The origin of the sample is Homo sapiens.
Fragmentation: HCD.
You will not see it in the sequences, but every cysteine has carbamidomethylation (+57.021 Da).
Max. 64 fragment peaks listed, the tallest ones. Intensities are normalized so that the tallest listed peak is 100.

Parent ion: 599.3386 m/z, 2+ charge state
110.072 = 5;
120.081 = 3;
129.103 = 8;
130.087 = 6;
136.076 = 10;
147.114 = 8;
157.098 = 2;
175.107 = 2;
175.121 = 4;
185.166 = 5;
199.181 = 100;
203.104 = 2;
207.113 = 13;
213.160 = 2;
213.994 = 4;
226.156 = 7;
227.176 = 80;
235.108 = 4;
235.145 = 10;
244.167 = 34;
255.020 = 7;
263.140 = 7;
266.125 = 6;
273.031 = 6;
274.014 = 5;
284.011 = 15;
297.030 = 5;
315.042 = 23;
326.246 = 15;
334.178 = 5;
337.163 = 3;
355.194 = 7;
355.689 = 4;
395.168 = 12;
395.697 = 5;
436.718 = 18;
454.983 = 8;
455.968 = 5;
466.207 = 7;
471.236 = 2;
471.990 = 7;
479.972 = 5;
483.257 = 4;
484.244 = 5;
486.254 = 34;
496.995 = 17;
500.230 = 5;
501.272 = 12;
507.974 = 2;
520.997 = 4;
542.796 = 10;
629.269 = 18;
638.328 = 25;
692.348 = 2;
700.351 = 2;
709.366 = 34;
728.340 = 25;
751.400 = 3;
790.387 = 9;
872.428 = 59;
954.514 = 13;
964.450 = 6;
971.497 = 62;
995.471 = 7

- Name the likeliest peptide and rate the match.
  LIVYAHQEPK
Certainty: 0.99
Alternative assignments: none found

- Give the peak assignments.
  147.114 = y1; 244.167 = y2; 501.272 = y4; 638.328 = y5; 709.366 = y6; 872.428 = y7; 436.718 = y7^2+; 971.497 = y8; 486.254 = y8^2+; 542.796 = y9^2+; 227.176 = b2; 326.246 = b3; 954.514 = b8; 129.103 = y1-18; 130.087 = y1-17; 226.156 = y2-18; 483.257 = y4-18; 484.244 = y4-17; 199.181 = a2; 185.166 = internal IV-28; 207.113 = internal YA-28; 213.160 = internal IV; 235.108 = internal YA; 235.145 = internal VY-28; 263.140 = internal VY; 266.125 = internal HQ; 334.178 = internal VYA; 337.163 = internal AHQ; 395.168 = internal HQE; 466.207 = internal AHQE; 471.236 = internal VYAH; 500.230 = internal YAHQ; 110.072 = H immonium; 136.076 = Y immonium